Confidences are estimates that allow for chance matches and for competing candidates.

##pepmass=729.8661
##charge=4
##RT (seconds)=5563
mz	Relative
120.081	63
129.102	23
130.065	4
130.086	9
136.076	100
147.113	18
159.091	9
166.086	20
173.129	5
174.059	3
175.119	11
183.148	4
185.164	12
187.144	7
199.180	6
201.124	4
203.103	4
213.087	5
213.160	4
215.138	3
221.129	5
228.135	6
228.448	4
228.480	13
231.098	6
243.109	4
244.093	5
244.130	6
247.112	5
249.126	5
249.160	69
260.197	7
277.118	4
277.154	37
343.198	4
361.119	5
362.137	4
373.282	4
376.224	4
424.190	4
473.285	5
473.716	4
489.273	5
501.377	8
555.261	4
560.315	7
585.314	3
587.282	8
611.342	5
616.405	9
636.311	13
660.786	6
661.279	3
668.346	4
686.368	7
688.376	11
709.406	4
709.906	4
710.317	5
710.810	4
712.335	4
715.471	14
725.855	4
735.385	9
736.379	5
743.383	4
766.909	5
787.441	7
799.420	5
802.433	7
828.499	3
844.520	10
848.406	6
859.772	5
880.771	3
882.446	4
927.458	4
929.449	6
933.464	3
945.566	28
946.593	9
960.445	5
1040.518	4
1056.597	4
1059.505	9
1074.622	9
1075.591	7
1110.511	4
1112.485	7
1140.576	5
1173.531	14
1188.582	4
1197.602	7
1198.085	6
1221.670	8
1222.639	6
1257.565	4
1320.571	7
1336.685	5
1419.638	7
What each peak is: 147.11 is y1 +K, 260.20 is y2 +L, 373.28 is y3 +I, 187.14 is y3++, 501.38 is y4 +K, 616.41 is y5 +D, 715.47 is y6 +V, 844.52 is y7 +E, 945.57 is y8 +T, 473.29 is y8++, 1074.62 is y9 +E, 1221.67 is y10 +F, 611.34 is y10++, 1336.69 is y11 +D, 1197.60 is y20++, 880.77 is y22+++ +VM[Oxidation], 277.15 is b2 +YL, 376.22 is b3 +V, 555.26 is b9++, 668.35 is b11++ +IL, 848.41 is b14++ +NMD, 129.10 is y1-H2O, 130.09 is y1-NH3, 1056.60 is y9-H2O, 725.86 is y12-NH3++, 1188.58 is y20-H2O++, 249.16 is a2, 185.16 is LV-CO internal, 203.10 is ET-CO internal, 213.09 is ET-H2O internal, 213.16 is LV internal, 228.14 is LN internal, 231.10 is ET internal, 244.13 is DK internal, 247.11 is VM[Oxidation] internal, 249.13 is FE-CO internal, 277.12 is FE internal, 343.20 is VDK internal, 361.12 is NMD internal, 362.14 is VM[Oxidation]D internal, 120.08 is immonium F, 136.08 is immonium Y
Best candidate: YLVM[Oxidation]DEADRILNMDFETEVDKILK
Probability correct: 0.90
Lower-ranked matches: YLVMDEADRILNM[Oxidation]DFETEVDKILK 0.10
These differ only in where the modification sits.
Modified residues: oxidation on M4
Chemical formula: C128H206N30O43S2
Mass error: +1.9 ppm
Intensity explained: 61%
Bonds covered: 16 of 23
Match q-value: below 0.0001
Residues whose order the peaks leave open: Y1-L2, D5-R9, N12-M13

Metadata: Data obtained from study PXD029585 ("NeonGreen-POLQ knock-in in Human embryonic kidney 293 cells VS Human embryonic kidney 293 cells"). The origin of the sample is Homo sapiens. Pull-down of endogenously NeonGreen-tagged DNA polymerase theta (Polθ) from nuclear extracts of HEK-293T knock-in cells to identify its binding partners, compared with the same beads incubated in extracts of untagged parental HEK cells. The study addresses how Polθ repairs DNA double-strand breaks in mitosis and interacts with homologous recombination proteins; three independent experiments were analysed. Experimental condition: strain: HEK-293T; material: nuclear extract; extract: mNeonGreen-Trap immunoprecipitation. Cleaved with trypsin. The fragmentation method was HCD, and the measurements were made on Orbitrap Exploris 480.